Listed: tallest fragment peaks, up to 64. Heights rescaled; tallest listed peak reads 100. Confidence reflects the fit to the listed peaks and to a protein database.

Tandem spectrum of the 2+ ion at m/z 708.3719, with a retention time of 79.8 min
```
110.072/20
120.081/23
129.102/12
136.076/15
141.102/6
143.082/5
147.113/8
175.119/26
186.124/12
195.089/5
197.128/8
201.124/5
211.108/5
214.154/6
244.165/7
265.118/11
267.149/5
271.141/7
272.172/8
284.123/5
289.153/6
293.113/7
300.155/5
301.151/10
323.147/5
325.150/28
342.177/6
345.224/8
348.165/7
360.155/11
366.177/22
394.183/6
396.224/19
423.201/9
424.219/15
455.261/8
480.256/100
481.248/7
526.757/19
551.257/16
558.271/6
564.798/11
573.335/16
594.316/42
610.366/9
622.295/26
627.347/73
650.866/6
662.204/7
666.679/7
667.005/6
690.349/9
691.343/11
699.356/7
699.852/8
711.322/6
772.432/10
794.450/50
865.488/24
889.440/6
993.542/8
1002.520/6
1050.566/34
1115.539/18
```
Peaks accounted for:
- 110.072: imm. H
- 175.119: y1
- 201.124: a2
- 211.108: b2-H2O
- 323.147: int HGQ
- 348.165: b3-H2O
- 366.177: b3
- 394.183: int HGQA
- 423.201: b4
- 551.257: b5
- 594.316: y11++
- 610.366: y5
- 622.295: b6
- 650.866: y12++
- 699.852: precursor-NH3++
- 794.450: y7
- 865.488: y8
- 993.542: y9
- 1050.566: y10
Peptide call: DIHGQAPSPPIQR [almost certain, 99%]
PTMs: none
Formula: C61H98N20O19
Calculated monoisotopic mass: 1414.7317 Da
Explained intensity: 36%
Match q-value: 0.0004
Measured neutral mass: 1414.729 Da

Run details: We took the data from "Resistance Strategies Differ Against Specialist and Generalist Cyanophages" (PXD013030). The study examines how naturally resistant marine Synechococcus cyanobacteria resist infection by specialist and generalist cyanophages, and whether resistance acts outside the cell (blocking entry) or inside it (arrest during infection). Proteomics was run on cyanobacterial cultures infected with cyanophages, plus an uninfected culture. Sample conditions: organism: Synechococcus; treatment: cyanophage infection. For digestion, trypsin was used. Instrument and fragmentation method: Q Exactive, HCD.